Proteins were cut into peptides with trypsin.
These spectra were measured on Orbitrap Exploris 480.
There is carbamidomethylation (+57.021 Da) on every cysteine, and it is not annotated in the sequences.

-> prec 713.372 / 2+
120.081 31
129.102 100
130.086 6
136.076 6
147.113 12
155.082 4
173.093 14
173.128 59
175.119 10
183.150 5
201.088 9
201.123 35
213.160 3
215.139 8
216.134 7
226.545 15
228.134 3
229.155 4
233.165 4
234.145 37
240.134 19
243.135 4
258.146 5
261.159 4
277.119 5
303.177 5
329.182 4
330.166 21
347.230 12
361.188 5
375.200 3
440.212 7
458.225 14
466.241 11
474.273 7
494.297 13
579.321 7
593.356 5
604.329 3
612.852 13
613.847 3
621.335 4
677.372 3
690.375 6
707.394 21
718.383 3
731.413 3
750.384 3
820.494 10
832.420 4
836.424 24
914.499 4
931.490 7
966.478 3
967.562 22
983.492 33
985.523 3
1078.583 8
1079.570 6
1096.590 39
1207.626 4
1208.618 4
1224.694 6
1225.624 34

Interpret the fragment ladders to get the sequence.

Converting the precursor at m/z 713.372 (2+) to neutral mass gives 1424.729 Da.

Reading the y ions from the C-terminus, with water plus a proton (19.018) as the start:
y1 175.119: +156.101 = R
y2 303.177: +128.058 = Q
y3 466.241: +163.064 = Y
y4 579.321: +113.080 = L/I
y5 707.394: +128.073 = Q
y6 836.424: +129.030 = E
y7 983.492: +147.068 = F
y8 1096.590: +113.098 = L/I
y9 1225.624: +129.034 = E
Last y ion to MH+: 200.11 = maybe L/I + S, or T + V; order not shown

Here is the b series, read from the N-terminus and starting from a proton (1.007):
b2 201.123: +200.116 = maybe L/I + S, or T + V; order not shown
b3 330.166: +129.043 = E

These steps get as far as [200.116 Da]ELFEQLYQR, leaving the gaps open. L = Leu or Ile.

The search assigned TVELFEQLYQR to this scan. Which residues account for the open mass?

TV accounts for the 200.116 gap (calc. 200.116).
Its calculated mass is 1424.730 Da, and the precursor gives 1424.729.

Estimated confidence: confident
Explained peaks: 120.08 = imm(F), 136.08 = imm(Y), 173.13 = a2, 175.12 = y1, 201.12 = b2, 215.14 = int(EL-CO), 233.17 = int(LF-CO), 243.14 = int(EL), 261.16 = int(LF), 277.12 = int(FE), 303.18 = y2, 330.17 = b3, 466.24 = y3, 579.32 = y4, 707.39 = y5, 836.42 = y6, 966.48 = y7-NH3, 983.49 = y7, 1078.58 = y8-H2O, 1096.59 = y8, 1207.63 = y9-H2O, 1225.62 = y9